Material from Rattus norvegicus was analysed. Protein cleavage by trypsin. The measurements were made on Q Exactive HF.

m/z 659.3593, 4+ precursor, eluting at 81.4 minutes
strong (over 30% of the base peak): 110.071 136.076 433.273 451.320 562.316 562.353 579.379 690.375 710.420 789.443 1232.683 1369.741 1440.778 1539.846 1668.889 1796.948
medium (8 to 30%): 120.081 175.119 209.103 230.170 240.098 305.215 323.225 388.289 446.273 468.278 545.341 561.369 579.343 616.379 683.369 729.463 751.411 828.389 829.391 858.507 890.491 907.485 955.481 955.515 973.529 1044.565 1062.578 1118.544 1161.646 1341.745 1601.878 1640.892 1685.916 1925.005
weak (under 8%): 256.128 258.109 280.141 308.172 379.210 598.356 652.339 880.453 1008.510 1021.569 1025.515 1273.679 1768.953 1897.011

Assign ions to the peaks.
mz,ion
451.320,y1
579.379,y2
710.420,y3
433.273,b1
562.316,b2
690.375,b3
789.443,b4
890.491,b5
1062.578,b7
1161.646,b8
1232.683,b9
1369.741,b10
1440.778,b11
1539.846,b12
1668.889,b13
1796.948,b14
1925.005,b15
561.369,y2-H2O
562.353,y2-NH3
973.529,b6-H2O
1044.565,b7-H2O
1341.745,a10
1640.892,a13
1768.953,a14
1897.011,a15
209.103,int. AH
240.098,int. EQ-H2O
258.109,int. EQ
280.141,int. AHA
308.172,int. VAH
379.210,int. AVAH
110.071,immonium H
305.215,whole tag

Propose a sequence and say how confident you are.
  [TMTpro]-QEQVTTAVAHAVEQQMQK[TMTpro], 99%

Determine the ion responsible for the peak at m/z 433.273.
The m/z 433.273 peak is b1, meaning the first residue (Q), charge 1+.

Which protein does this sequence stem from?
Calcium homeostasis endoplasmic reticulum protein (Cherp, D3ZAX5), residues 128 to 145.